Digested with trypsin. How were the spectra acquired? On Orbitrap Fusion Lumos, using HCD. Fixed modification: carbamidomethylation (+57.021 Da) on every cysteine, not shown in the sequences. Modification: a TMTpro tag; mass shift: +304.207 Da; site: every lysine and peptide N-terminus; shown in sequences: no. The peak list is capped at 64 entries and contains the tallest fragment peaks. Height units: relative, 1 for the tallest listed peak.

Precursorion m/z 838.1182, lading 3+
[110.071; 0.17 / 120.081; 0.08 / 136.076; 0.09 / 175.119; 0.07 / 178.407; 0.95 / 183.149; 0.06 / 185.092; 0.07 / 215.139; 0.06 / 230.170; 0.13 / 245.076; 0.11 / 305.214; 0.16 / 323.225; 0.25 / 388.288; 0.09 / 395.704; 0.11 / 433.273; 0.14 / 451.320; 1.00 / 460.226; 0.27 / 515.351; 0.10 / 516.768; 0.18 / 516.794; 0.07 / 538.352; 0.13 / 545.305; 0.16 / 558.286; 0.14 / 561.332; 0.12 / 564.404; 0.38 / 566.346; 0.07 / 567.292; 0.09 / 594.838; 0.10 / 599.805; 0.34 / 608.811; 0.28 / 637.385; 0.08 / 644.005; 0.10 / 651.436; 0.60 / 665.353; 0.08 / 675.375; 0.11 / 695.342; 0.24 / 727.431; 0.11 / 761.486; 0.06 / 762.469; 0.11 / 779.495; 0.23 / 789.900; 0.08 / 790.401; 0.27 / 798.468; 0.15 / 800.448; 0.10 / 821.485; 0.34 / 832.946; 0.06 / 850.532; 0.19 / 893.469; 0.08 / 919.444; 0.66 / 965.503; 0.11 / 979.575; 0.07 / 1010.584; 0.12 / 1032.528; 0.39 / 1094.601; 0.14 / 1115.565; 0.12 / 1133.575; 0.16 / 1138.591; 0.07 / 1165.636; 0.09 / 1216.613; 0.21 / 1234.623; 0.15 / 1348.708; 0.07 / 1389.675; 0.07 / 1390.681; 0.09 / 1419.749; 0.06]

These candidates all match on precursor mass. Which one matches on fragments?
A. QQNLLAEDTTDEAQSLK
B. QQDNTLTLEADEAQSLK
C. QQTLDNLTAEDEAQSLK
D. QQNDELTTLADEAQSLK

Candidate D, QQNDELTTLADEAQSLK. Matches among the b and y ions: 10 for A, 11 for B, 9 for C and 16 for D.

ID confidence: almost certain, 99%
Matched peaks: 451.320 [y1], 564.404 [y2], 651.436 [y3], 779.495 [y4], 850.532 [y5], 979.575 [y6], 1094.601 [y7], 1165.636 [y8], 433.273 [b1], 561.332 [b2], 675.375 [b3], 790.401 [b4], 919.444 [b5], 1032.528 [b6], 1133.575 [b7], 1234.623 [b8], 761.486 [y4-H2O], 762.469 [y4-NH3], 1115.565 [b7-H2O], 1216.613 [b8-H2O], 215.139 [LT internal], 245.076 [DE internal], 305.214 [intact tag]